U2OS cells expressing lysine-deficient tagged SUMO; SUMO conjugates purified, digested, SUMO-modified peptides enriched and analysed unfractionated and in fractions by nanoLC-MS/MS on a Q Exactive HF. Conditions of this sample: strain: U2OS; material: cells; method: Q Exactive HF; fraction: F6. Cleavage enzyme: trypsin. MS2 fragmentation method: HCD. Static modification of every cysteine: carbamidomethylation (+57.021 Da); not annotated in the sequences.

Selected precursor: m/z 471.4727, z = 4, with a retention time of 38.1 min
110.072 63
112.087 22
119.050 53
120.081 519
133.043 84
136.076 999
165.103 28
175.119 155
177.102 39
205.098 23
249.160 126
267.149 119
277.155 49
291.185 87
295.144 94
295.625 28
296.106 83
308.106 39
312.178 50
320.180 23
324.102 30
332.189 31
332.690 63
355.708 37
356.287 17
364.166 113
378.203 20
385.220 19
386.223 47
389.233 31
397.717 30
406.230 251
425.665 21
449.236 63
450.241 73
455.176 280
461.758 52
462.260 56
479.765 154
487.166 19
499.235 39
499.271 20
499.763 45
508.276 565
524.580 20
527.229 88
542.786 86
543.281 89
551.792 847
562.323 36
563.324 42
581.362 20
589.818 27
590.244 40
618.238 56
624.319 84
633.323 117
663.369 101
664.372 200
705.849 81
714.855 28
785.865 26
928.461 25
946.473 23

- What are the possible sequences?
  FFCYYSGFTEHLRR
Confidence in the match: almost certain, 99%

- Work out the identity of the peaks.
  imm. Y 136.076; y9++ 551.792; y8++ 508.276; imm. F 120.081; b3+ 455.176; y6++ 406.230; y1+ 175.119; y7++ 479.765; a2+ 267.149; y10++ 633.323; b2+ 295.144; y9-NH3++ 543.281; y4++ 291.185; y9-H2O++ 542.786; imm. C(cam) 133.043; y10-H2O++ 624.319; internal CY-CO 296.106; y11-H2O++ 705.849; imm. H 110.072; b4+ 618.238; y8-NH3++ 499.763; a4+ 590.244; internal FC 308.106; internal GF-CO 177.102; y5++ 355.708; internal CY 324.102; y6-NH3++ 397.717; y11++ 714.855; y12-H2O++ 785.865; internal GF 205.098; y7+++ 320.180; imm. R-NH3 112.087; y8-H2O++ 499.271; y4+ 581.362; internal CYY 487.166